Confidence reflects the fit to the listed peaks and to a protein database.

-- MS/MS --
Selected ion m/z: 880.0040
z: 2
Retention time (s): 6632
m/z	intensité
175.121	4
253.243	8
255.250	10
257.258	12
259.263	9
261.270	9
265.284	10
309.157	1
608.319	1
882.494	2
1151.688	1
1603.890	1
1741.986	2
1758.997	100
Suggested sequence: [+304.2071]-SESPGGNQALLLLR, probability 60%
Observed mass: 1757.993 Da
Fragment assignments:
175.121	y1
608.319	b3
1151.688	y11
1758.997	p

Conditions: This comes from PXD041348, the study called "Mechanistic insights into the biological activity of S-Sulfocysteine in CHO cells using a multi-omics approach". The sample was prepared from Cricetulus griseus. The study examines how S-sulfocysteine, a cysteine derivative used in feeds, is taken up and metabolized by antibody-producing CHO-K1 GS cells during a fed-batch process. Cells fed cysteine or S-sulfocysteine were sampled over culture days for metabolomics and TMT-based proteomics. These runs are high-pH fractions of one TMT-multiplexed day-10 proteome sample. Recorded for this sample: run type: fraction series; strain: CHO-K1 GS; material: cells; extract: tryptic peptides, high pH reversed-phase fraction; fraction: fraction 3. Digestion of the proteins employed trypsin. Measurements were performed with timsTOF Pro as the instrument.